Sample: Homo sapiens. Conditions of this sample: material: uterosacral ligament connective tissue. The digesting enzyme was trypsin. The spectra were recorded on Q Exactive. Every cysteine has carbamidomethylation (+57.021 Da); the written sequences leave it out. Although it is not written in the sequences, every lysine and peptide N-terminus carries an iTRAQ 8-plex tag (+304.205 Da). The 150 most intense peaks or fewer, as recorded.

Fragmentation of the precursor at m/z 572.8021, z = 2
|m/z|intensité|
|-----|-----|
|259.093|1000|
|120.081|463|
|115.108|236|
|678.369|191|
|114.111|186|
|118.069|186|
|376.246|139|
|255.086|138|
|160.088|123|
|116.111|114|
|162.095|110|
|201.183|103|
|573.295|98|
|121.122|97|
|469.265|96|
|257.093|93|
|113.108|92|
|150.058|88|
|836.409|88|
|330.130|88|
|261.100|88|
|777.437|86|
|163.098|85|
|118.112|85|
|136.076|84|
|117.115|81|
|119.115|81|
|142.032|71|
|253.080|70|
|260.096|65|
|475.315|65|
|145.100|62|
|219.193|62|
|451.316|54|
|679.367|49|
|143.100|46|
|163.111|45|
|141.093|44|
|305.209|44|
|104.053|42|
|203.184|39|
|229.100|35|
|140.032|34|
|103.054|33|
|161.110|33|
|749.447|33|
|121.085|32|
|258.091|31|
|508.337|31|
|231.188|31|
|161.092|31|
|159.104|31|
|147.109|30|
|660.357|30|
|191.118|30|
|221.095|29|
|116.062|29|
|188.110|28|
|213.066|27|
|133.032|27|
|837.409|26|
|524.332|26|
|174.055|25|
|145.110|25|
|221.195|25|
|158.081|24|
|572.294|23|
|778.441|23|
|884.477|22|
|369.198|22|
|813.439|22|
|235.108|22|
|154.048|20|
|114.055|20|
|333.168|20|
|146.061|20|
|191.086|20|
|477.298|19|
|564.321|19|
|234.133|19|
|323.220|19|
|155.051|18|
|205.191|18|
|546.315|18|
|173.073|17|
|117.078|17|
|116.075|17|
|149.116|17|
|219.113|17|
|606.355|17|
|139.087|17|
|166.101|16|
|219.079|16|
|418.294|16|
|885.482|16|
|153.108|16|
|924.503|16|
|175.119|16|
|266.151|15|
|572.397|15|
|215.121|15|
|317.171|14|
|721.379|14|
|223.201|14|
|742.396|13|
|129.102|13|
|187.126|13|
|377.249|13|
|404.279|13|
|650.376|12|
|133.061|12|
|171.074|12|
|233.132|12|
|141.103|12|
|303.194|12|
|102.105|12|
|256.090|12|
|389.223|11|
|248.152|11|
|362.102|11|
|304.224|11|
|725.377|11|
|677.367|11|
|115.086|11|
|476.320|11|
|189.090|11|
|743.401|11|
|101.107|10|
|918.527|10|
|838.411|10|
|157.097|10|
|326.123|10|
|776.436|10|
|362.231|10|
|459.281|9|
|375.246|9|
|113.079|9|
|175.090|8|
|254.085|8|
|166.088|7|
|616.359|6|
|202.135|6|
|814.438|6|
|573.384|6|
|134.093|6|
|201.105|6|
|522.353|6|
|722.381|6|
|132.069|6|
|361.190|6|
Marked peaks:
150.058	y1 +M
221.095	y2 +A
376.246	b1 +A
477.298	b2 +T
564.321	b3 +S
678.369	b4 +N
777.437	b5 +V
924.503	b6 +F
459.281	b2-H2O
546.315	b3-H2O
660.357	b4-H2O
650.376	a4
749.447	a5
104.053	imm M
305.209	tag ion
113.108	reporter ion
114.111	reporter ion
115.108	reporter ion
116.111	reporter ion
117.115	reporter ion
118.112	reporter ion
119.115	reporter ion
121.122	reporter ion
377.249	b1 isotope
679.367	b4 isotope
778.441	b5 isotope
Best match: ATSNVFAM
How sure: probable
Modifications: only the fixed ones
Calculated monoisotopic mass: 1143.5901 Da
Precursor error: -0.4 ppm
Cleavages seen: 7 of 7
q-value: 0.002